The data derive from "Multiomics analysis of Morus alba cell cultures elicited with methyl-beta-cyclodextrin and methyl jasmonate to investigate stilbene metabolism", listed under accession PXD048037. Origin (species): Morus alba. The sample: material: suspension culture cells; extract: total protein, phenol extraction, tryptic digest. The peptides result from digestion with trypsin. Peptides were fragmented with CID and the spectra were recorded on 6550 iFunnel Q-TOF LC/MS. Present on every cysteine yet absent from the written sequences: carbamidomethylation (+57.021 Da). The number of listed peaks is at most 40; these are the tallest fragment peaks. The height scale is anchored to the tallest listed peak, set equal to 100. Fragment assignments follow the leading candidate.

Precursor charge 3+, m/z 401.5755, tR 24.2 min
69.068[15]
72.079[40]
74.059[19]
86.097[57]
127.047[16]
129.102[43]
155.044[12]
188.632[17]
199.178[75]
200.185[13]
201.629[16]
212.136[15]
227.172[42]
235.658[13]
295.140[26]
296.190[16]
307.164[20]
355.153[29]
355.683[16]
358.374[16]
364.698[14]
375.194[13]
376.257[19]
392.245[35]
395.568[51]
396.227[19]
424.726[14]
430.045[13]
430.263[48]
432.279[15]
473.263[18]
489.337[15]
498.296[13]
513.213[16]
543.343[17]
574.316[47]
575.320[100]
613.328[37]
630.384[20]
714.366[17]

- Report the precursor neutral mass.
  1201.705 Da, where the mass equals 3 times (m/z − 1.00728).

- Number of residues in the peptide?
  10 residues.

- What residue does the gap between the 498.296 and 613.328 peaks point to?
  Delta = 115.032; match: aspartate (D) (residue mass 115.027).

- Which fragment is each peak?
  74.059 y1²⁺ +K | 376.257 y3 +TK | 188.632 y3²⁺ | 489.337 y4 +I | 498.296 b4 | 613.328 b5 +D | 307.164 b5²⁺ | 714.366 b6 +T | 129.102 y1-H2O | 395.568 precursor-H2O³⁺ | 86.097 immonium L/I

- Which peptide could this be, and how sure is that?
  LRDIDTITKK
Probability: 0.98

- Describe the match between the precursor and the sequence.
  The error is +1.4 ppm relative to the theoretical m/z of 401.5750.

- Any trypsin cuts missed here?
  2, on the C-terminal side of R2 and K9.